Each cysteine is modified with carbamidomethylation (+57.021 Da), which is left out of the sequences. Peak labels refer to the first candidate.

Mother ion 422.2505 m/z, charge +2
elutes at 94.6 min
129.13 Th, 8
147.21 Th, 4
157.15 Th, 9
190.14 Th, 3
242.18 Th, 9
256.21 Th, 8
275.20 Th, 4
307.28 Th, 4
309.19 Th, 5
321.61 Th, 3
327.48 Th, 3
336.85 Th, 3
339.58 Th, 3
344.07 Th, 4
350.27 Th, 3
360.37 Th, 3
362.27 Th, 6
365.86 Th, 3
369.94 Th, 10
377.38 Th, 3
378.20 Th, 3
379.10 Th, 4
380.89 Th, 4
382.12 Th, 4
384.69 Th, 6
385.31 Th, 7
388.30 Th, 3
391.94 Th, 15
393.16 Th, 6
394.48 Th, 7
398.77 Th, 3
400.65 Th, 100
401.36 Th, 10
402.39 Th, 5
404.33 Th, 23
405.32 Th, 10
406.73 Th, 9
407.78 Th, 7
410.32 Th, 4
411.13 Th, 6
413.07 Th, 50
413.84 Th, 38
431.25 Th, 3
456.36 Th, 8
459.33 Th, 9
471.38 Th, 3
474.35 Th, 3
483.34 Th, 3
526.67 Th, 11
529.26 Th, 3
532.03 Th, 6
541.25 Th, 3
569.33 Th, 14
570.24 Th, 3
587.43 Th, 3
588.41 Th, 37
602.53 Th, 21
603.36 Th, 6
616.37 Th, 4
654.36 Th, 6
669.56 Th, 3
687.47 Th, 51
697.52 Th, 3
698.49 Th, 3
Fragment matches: y1 +K = 147.21, y2 +Q = 275.20, y3 +L = 388.30, y4 +A = 459.33, y5 +E = 588.41, y6 +V = 687.47, b1 +(carb)-L = 157.15, b2 +V = 256.21, b3 +E = 385.31, b4 +A = 456.36, b5 +L = 569.33, b6 +Q = 697.52, a1 or y1-H2O = 129.13, prec-H2O²⁺ = 413.07, b5 isotope = 570.24
What it could be: {"(carb)-LVEALQK": 0.85}
Modifications: carbamylation on the N-terminus
Intensity explained: 35%
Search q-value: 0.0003
From protein: Cysteine desulfurase SufS (sufS, O32164)
Location: 391-397
Taxon: Bacillus subtilis
Measured neutral mass: 842.486 Da
Order taken from the database: none

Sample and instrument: Organism(s): Bacillus subtilis subsp. subtilis str. 168. Sample conditions: strain: 168 trp+; material: cells; extract: Lys-C digest; method: LTQ Orbitrap Elite, CID. MS/MS fragmentation: CID. MS2 resolution: low (0.5 m/z tolerance).